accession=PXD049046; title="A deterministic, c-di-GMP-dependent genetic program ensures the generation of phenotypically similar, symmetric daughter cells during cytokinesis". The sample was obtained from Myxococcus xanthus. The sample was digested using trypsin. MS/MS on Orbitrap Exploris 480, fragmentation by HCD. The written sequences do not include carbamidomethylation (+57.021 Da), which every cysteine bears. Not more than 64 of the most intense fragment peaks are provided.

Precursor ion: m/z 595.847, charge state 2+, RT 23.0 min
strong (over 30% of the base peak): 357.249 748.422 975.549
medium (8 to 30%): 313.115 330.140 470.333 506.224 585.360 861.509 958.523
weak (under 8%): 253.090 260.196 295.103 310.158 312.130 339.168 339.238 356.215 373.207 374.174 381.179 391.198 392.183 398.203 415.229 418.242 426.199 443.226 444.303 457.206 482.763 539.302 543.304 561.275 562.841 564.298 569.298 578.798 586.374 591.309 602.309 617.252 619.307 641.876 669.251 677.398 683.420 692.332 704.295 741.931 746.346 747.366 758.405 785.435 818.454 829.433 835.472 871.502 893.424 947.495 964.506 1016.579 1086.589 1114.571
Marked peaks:
947.495	y7-NH3
418.242	y6^2
444.303	y3
964.506	y7
482.763	y7^2
539.302	y8^2
356.215	b3
1016.579	b8
818.454	y6-NH3
835.472	y6
Top hit: LIEYLDLRR
Certainty: high, 90%
Alternative assignments: none
Elemental formula: C54H91N15O15
Calculated mass: 1189.6819 Da
Matched intensity: 5%
Likely co-fragmented peptide: SQNLYDIPLK (2+, m/z 595.82): y2 260.196, b3 330.140, y3 357.249, b4 443.226, y4 470.333, y5 585.360, y6 748.422, y7 861.509, y8 975.549